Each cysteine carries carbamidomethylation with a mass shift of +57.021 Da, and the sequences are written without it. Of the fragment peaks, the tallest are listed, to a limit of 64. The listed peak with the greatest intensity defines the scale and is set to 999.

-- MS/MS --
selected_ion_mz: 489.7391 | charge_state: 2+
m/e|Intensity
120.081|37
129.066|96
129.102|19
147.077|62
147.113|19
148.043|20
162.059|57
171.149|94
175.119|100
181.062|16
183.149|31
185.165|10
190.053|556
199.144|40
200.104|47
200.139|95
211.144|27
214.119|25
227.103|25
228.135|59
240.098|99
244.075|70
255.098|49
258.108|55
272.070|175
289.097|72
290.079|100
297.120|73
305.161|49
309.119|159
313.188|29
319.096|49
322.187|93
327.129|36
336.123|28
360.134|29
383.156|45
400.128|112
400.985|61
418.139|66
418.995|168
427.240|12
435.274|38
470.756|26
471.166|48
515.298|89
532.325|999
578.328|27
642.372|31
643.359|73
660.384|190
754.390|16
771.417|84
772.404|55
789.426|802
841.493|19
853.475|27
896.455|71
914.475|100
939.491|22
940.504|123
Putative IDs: {"[+42.0106]-M[+15.9949]EQPLFR": 0.99}
Chemical formula: C43H67N11O13S
Monoisotopic mass: 977.4641 Da
Matched intensity: 61%
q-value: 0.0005
From protein: Zinc finger protein ZPR1-like (LOC113507437, A0A7E5WYZ7)
Position in protein: 1-7
Measured neutral mass: 977.464 Da
Order not fixed by the main ion series: none
Fragment annotation:
mz,ion
175.119,y1
322.187,y2
435.274,y3
532.325,y4
660.384,y5
789.426,y6
190.053,b1
319.096,b2
305.161,y2-NH3
515.298,y4-NH3
643.359,y5-NH3
771.417,y6-H2O
772.404,y6-NH3
255.098,b2-CH4SO
383.156,b3-CH4SO
162.059,a1
183.149,internal-PL-CO
211.144,internal-PL
240.098,internal-EQ-H2O
258.108,internal-EQ
120.081,imm(F)

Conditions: Species in the dataset: Spodoptera frugiperda and Trichoplusia ni. The sample: strain: High Five; material: cells; extract: tryptic peptides, high pH reversed-phase prefractionated; method: MaxQuant Andromeda peak list, HCD FTMS. The protease used was trypsin. Peaks come from MaxQuant's processed lists, in which most multiply charged fragments are given as 1+.